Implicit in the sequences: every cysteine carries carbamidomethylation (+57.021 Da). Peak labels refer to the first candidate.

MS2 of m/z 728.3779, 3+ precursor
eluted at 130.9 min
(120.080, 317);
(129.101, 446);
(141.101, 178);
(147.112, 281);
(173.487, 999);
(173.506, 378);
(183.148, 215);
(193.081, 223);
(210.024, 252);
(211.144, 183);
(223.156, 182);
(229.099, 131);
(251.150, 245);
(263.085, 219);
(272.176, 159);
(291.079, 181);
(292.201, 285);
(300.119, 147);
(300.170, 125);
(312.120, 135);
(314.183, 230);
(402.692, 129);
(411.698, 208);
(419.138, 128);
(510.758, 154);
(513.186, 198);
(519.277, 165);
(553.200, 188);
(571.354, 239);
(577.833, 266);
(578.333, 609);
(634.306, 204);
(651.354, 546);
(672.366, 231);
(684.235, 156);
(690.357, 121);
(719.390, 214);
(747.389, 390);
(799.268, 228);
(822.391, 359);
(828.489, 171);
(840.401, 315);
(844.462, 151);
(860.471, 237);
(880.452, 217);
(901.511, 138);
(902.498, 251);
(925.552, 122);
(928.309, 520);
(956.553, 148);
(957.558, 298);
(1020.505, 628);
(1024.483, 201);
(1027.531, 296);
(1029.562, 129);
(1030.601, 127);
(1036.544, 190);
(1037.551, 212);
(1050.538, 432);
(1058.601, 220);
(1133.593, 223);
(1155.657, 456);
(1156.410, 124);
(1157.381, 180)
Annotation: y1 +K at 147.112, y4 +DKE at 519.277, y5 +D at 634.306, y6 +I at 747.389, y7 +L at 860.471, y8 +C at 1020.505, y8^2 at 510.758, y9 +I at 1133.593, y11^2 +PL at 672.366, b2 +HL at 251.150, b7 at 840.401, b9 +PL at 1050.538, y1-H2O at 129.101, b7-H2O at 822.391, b7-H2O^2 at 411.698, a2 at 223.156
Leading candidate: HLWQSSTPLICLIDDKEK [0.99]
Calculated monoisotopic mass: 2182.1092 Da | Explained intensity: 29% | Backbone bonds with an ion: 9 of 17 | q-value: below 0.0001 | Protein: Interferon-induced very large GTPase 1 (Gvin1, Q80SU7) | Protein's organism: Mus musculus | Measured neutral mass: 2182.112 Da | Order taken from the database: H1-L2, W3-T7, P8-L9, D15-E17

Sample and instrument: Source species: Mus musculus. Peptides were generated by digestion with trypsin. Mass spectrometer: Orbitrap Fusion Lumos. Fragmentation method: HCD.